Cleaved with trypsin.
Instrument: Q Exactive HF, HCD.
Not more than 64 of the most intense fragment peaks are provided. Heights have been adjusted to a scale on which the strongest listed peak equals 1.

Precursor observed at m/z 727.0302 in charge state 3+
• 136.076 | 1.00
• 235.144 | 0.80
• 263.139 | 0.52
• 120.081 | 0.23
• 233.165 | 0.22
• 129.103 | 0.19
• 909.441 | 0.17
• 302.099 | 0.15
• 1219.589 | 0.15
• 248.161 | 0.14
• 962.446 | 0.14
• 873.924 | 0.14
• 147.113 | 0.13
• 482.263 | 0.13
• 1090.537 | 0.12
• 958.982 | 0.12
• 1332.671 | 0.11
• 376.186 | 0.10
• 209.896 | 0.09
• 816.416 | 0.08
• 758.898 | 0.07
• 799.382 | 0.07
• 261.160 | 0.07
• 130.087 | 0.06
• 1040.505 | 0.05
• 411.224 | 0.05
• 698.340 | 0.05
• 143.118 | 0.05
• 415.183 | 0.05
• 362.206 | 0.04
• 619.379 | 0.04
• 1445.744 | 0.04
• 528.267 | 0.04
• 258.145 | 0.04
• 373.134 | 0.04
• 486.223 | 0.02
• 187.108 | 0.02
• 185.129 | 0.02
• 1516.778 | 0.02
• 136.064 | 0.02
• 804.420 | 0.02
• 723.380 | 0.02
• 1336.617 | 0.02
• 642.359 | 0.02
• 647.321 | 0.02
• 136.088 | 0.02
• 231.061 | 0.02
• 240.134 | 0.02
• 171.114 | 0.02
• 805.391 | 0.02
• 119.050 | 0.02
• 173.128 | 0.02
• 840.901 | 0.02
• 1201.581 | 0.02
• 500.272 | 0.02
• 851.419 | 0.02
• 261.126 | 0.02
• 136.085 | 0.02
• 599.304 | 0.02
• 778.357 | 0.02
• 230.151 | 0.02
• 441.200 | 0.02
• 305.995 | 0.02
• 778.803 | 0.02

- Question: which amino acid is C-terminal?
  The residue is lysine (K).

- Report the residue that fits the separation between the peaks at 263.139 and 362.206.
  The spacing comes out at 99.067. That corresponds to valine (V), residue mass 99.068.

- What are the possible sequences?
  VYVADDALLEKYTTDAYTK
ID confidence: 99%

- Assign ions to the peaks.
  147.113 -> y1, 248.161 -> y2, 411.224 -> y3, 482.263 -> y4, 698.340 -> y6, 799.382 -> y7, 962.446 -> y8, 1090.537 -> y9, 1219.589 -> y10, 1332.671 -> y11, 1445.744 -> y12, 723.380 -> y12++, 1516.778 -> y13, 758.898 -> y13++, 816.416 -> y14++, 873.924 -> y15++, 909.441 -> y16++, 958.982 -> y17++, 1040.505 -> y18++, 263.139 -> b2, 362.206 -> b3, 129.103 -> y1-H2O, 130.087 -> y1-NH3, 230.151 -> y2-H2O, 1201.581 -> y10-H2O, 840.901 -> b15-NH3++, 235.144 -> a2, 143.118 -> internal VA-CO, 171.114 -> internal VA, 185.129 -> internal AL, 231.061 -> internal DD, 240.134 -> internal EK-H2O, 258.145 -> internal EK, 302.099 -> internal ADD, 373.134 -> internal ADDA, 415.183 -> internal DDAL, 136.076 -> immonium Y

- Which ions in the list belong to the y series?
  y1, y2, y3, y4, y6, y7, y8, y9, y10, y11, y12, y13, y14, y15, y16, y17 and y18.